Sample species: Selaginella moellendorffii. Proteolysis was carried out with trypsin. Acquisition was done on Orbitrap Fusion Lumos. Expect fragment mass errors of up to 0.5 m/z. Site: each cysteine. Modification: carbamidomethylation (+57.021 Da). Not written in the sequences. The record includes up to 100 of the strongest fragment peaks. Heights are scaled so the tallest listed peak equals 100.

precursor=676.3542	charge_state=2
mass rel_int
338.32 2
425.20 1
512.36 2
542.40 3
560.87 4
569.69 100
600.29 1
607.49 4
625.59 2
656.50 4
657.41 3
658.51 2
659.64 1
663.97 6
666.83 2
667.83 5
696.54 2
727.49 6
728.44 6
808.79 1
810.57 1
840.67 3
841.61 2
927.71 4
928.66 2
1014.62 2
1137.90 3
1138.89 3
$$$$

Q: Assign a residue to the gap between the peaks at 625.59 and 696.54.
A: The gap is 70.95, which matches alanine (A), residue mass 71.04.

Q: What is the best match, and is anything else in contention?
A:
  DVPLSLANGFYR, secure, 99%

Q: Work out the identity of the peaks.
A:
  569.69 y10++
  727.49 y6
  656.50 y5
  927.71 y8
  607.49 b6-H2O
  840.67 y7
  542.40 y4
  928.66 y8 13C
  625.59 b6
  696.54 b7
  1014.62 b10
  512.36 b5
  338.32 y2
  810.57 b8

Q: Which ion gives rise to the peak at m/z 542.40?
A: The peak at m/z 542.40 comes from y4, that is, the last 4 residues (GFYR), charge 1+.

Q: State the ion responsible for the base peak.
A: The peak at m/z 569.69 is assigned to y10++, which represents the last 10 residues (PLSLANGFYR), charge 2+.

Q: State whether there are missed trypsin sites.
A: Missed cleavages: none.